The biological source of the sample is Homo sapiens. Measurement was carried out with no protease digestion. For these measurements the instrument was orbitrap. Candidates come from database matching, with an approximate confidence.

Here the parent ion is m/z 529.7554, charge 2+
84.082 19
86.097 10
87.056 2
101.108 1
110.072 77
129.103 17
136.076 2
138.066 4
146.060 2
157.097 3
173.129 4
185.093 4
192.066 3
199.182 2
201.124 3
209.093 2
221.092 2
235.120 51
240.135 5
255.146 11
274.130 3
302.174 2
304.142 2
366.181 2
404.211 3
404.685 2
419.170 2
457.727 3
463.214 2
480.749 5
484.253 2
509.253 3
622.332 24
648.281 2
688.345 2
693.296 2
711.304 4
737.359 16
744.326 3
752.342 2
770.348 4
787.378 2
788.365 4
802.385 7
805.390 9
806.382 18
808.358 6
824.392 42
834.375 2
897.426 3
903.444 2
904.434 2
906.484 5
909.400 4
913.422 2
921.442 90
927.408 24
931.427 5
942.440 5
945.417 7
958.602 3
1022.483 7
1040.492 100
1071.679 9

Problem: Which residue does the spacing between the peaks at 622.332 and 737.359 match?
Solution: It works out to 115.027, which fits aspartate (D) (residue mass 115.027).

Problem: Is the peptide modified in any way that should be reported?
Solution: Nope.

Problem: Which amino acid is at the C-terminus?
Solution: Leucine or isoleucine, symbol L/I.

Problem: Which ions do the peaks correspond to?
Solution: 86.10 immonium L/I, 87.06 immonium N, 110.07 immonium H, 136.08 immonium Y, 157.10 internal PS-CO, 185.09 internal PS, 221.09 internal GY, 235.12 b2+, 304.14 b3-H2O+, 419.17 b4-H2O+, 622.33 y5+, 737.36 y6+, 806.38 y7-H2O+, 824.39 y7+, 909.40 b8-H2O+, 921.44 y8+, 927.41 b8+

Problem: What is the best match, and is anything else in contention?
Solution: HPSDGYNRL
Certainty: high
Alternatives: none
Looks chimeric with: KENGFTQHV, charge 2, m/z 530.27; its peaks: 255.15 y2+, 484.25 y4+, 688.35 y6+, 802.39 y7+, 805.39 b7+, 931.43 y8+, 942.44 b8+